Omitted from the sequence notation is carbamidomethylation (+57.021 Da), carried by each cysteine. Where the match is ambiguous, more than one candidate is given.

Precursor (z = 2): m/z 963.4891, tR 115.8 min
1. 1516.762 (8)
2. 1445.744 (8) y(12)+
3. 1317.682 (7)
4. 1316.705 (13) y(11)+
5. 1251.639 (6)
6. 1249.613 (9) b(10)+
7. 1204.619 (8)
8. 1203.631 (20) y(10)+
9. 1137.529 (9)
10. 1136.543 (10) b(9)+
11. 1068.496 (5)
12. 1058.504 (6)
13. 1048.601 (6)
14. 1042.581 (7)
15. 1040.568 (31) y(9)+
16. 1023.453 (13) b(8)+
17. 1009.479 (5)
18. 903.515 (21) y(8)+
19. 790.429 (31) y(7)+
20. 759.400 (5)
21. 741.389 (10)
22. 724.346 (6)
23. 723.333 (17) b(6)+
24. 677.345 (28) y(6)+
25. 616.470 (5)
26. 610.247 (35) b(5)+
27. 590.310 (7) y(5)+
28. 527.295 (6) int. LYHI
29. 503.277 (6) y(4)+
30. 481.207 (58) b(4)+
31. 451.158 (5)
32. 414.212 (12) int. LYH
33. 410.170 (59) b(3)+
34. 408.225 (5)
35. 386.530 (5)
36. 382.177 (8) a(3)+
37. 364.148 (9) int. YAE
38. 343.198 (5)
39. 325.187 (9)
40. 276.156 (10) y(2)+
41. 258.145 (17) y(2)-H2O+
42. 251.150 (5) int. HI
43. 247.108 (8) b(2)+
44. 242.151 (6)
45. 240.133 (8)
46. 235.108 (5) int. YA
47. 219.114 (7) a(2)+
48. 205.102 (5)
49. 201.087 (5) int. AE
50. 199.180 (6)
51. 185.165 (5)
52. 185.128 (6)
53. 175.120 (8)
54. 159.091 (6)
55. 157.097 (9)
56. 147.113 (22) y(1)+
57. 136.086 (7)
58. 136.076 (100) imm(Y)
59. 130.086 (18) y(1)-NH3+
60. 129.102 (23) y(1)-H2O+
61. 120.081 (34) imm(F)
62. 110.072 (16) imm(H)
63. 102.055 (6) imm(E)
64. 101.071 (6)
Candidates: {"(+27.99)-AFYAELYHIISSNLEK": "fairly high, 90%"}
Elemental formula: C90H132N20O27 | Calculated mass: 1924.9571 Da | Precursor mass error: +3.4 ppm | Cleavages seen: 13 of 15 | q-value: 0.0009 | Protein's organism: Homo sapiens | Neutral mass: 1924.964 Da | Residues the ladder does not order: A1-F2, N13-L14

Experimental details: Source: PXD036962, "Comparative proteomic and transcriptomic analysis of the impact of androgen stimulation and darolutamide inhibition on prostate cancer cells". Organism: Homo sapiens. The proteins had been digested by trypsin. MS/MS on Q Exactive Plus, fragmentation by HCD.